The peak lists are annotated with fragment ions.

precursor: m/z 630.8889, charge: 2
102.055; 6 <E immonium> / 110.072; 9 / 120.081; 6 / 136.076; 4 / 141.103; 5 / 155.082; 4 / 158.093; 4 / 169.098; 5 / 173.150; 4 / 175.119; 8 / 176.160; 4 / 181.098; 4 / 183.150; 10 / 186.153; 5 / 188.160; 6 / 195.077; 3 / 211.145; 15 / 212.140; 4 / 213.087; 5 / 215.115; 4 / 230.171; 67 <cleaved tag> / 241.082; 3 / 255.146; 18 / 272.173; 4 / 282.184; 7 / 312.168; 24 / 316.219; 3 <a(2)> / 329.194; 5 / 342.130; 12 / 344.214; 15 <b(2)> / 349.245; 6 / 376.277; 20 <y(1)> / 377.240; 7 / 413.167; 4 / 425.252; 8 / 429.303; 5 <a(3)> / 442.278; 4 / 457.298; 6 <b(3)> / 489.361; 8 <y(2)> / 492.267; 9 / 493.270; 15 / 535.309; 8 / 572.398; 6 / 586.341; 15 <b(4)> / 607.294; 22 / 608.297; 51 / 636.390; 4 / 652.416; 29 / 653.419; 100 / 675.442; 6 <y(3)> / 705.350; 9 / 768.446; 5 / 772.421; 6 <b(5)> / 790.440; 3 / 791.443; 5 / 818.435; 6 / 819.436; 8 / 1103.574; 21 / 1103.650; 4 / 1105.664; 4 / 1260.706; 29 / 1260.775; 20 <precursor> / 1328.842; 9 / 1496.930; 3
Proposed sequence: [TMT6plex]-GGLEWLK[TMT6plex]
Est. probability: 90%
Other candidates: nothing close
Monoisotopic mass: 1259.7644 Da | Mass error: -0.9 ppm | Share of listed intensity explained: 24% | Backbone bonds with an ion: 5 of 6 | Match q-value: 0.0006 | Precursor neutral mass: 1259.763 Da | Order not fixed by the main ion series: G1-G2

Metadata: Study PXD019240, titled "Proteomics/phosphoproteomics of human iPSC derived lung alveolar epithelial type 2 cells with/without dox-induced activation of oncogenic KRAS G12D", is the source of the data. Sample origin: Homo sapiens. Recorded for this sample: strain: iPSC line with NKX2-1 GFP and SFTPC tdTomato reporters; material: iPSC-derived alveolar epithelial type 2 cells; genotype: doxycycline-inducible KRAS G12D in AAVS1; extract: whole proteome; tmt mix: doxycycline vs vehicle. The protease here was trypsin. These spectra were measured on Q Exactive HF-X. Fragment peaks have been charge-reduced to 1+ wherever their charge could be determined.